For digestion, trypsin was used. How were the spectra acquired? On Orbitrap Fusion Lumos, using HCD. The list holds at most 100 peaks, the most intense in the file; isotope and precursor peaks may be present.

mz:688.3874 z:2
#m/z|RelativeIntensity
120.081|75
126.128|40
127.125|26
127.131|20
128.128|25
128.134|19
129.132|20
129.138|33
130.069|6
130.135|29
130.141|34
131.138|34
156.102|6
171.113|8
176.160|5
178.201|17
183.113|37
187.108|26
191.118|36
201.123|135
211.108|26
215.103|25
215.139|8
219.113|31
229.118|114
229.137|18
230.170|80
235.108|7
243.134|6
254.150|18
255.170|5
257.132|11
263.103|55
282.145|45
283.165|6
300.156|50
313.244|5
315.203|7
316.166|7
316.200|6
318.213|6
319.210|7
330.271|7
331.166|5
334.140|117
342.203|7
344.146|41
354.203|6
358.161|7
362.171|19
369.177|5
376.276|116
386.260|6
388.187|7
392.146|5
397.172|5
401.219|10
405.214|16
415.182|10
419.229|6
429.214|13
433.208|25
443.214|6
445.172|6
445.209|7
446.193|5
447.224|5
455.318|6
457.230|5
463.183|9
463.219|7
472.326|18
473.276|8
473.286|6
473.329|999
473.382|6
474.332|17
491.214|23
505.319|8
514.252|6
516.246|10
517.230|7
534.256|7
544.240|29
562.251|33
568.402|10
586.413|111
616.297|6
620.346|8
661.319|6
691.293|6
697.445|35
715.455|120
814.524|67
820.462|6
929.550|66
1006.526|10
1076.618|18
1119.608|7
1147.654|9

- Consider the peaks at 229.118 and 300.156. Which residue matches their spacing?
  Delta = 71.038; match: alanine (A) (residue mass 71.037).

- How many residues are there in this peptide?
  A total of 10 residues.

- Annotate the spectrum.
  376.276 y1; 473.329 y2; 586.413 y3; 715.455 y4; 814.524 y5; 929.550 y6; 1076.618 y7; 1147.654 y8; 229.118 b2; 300.156 b3; 447.224 b4; 562.251 b5; 661.319 b6; 455.318 y2-H2O; 568.402 y3-H2O; 697.445 y4-H2O; 211.108 b2-H2O; 282.145 b3-H2O; 429.214 b4-H2O; 544.240 b5-H2O; 201.123 a2; 419.229 a4; 534.256 a5; 171.113 internal VA; 187.108 internal DV-CO; 191.118 internal AF-CO; 215.103 internal DV; 215.139 internal EI-CO; 219.113 internal AF; 235.108 internal FD-CO; 243.134 internal EI; 263.103 internal FD; 334.140 internal AFD; 342.203 internal VEI; 344.146 internal DVE; 362.171 internal FDV; 433.208 internal VAFD; 457.230 internal DVEI; 491.214 internal FDVE; 120.081 Imm-F; 230.170 tag ion; 126.128 reporter ion; 127.125 reporter ion; 127.131 reporter ion; 128.128 reporter ion; 128.134 reporter ion; 129.132 reporter ion; 129.138 reporter ion; 130.135 reporter ion; 130.141 reporter ion; 131.138 reporter ion; 474.332 y2 isotope

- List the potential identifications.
  EVAFDVEIPK(+229.16)
Match confidence: very strong, 99%